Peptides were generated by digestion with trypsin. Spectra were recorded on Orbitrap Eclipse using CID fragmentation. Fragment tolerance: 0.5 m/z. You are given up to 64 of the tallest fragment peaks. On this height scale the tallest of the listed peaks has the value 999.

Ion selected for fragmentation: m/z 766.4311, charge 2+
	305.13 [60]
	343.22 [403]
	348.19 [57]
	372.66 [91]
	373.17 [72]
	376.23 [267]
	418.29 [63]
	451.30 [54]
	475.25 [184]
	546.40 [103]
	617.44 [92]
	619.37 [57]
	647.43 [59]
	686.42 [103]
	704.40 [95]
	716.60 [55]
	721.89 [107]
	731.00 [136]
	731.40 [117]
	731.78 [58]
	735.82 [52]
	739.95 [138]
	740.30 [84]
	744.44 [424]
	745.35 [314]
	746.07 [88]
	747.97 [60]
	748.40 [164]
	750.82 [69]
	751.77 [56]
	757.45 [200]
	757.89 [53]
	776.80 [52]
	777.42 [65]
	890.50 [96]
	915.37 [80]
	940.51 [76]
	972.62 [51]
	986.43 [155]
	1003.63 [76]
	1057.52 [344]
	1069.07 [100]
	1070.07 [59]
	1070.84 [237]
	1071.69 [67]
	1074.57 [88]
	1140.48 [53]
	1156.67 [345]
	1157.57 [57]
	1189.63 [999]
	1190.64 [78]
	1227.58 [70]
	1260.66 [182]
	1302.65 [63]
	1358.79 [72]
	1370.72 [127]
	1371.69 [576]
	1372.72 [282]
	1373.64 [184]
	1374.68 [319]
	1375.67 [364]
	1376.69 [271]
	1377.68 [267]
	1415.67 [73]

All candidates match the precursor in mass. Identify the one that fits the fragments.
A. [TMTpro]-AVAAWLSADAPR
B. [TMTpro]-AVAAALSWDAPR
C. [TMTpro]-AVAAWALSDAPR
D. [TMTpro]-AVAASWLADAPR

[TMTpro]-AVAASWLADAPR, listed as D.

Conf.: secure
Assignments:
| m/z | ion |
|---|---|
| 343.22 | y(3) |
| 915.37 | y(8) |
| 986.43 | y(9) |
| 1057.52 | y(10) |
| 1156.67 | y(11) |
| 376.23 | b(1) |
| 475.25 | b(2) |
| 546.40 | b(3) |
| 617.44 | b(4) |
| 704.40 | b(5) |
| 890.50 | b(6) |
| 1003.63 | b(7) |
| 1074.57 | b(8) |
| 1189.63 | b(9) |
| 1260.66 | b(10) |
| 686.42 | b(5)-H2O |
| 348.19 | a(1) |
| 757.45 | precursor-H2O++ |
| 1157.57 | y(11) isotope |
| 1190.64 | b(9) isotope |